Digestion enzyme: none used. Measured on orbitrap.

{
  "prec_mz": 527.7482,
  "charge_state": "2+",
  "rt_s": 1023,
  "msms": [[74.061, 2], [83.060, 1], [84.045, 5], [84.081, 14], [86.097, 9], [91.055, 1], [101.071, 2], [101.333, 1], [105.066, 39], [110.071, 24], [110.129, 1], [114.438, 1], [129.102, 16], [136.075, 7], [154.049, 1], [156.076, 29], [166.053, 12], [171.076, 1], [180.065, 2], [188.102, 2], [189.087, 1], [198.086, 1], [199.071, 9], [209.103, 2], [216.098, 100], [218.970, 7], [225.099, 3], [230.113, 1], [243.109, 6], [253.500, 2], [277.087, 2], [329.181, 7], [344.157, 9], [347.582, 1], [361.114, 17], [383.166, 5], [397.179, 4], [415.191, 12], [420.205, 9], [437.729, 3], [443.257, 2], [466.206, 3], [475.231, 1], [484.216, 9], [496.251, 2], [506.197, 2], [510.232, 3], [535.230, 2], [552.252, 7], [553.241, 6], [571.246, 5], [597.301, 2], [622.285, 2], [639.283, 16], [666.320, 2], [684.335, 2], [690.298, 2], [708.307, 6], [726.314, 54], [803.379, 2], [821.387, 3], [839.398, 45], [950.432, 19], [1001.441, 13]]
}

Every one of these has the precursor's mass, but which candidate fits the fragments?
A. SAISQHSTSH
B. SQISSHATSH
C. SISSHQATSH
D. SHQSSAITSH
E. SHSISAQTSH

Select B (SQISSHATSH).

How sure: high, 99%
Interpreted peaks: 74.061 [imm. T]; 84.045 [imm. Q-NH3]; 86.097 [imm. L/I]; 101.071 [imm. Q]; 110.071 [imm. H]; 156.076 [y1]; 171.076 [internal-TS-H2O]; 188.102 [a2]; 189.087 [internal-TS]; 198.086 [b2-H2O]; 199.071 [b2-NH3]; 209.103 [internal-HA]; 216.098 [b2]; 225.099 [y2-H2O]; 243.109 [y2]; 329.181 [b3]; 344.157 [y3]; 383.166 [internal-SSHA]; 397.179 [y4-H2O]; 415.191 [y4]; 420.205 [y8^2+]; 475.231 [y9-H2O^2+]; 552.252 [y5]; 639.283 [y6]; 708.307 [y7-H2O]; 726.314 [y7]; 821.387 [y8-H2O]; 839.398 [y8]; 950.432 [y9-NH3]